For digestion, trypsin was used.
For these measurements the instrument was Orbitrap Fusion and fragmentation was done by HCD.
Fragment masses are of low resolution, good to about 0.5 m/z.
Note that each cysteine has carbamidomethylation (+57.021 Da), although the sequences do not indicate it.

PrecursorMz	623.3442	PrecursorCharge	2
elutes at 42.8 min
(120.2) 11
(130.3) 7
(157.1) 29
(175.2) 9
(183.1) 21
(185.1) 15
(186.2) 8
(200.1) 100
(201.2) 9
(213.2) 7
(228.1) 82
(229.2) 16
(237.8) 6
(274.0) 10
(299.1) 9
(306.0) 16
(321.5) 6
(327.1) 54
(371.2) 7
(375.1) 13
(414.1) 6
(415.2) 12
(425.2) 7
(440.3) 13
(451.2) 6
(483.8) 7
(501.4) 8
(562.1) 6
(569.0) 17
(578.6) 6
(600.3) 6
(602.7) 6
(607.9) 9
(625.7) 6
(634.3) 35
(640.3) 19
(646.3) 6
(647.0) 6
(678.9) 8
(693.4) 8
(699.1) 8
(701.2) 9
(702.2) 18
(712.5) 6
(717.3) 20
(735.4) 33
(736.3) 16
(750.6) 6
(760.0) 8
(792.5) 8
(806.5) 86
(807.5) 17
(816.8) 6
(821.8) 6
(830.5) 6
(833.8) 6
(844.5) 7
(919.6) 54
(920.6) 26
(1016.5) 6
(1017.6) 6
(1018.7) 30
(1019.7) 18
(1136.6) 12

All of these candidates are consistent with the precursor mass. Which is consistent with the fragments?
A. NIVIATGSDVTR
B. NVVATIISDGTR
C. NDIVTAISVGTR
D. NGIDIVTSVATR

Choose A, NIVIATGSDVTR.

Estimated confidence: 99%
Fragment annotation:
y1+	175.2
y3+	375.1
y6+	634.3
y7+	735.4
y8+	806.5
y9+	919.6
y10+	1018.7
b2+	228.1
b3+	327.1
b4+	440.3
y1-H2O+	157.1
y7-H2O+	717.3
a2+	200.1
a3+	299.1
y7+ 13C	736.3
y8+ 13C	807.5
y9+ 13C	920.6
y10+ 13C	1019.7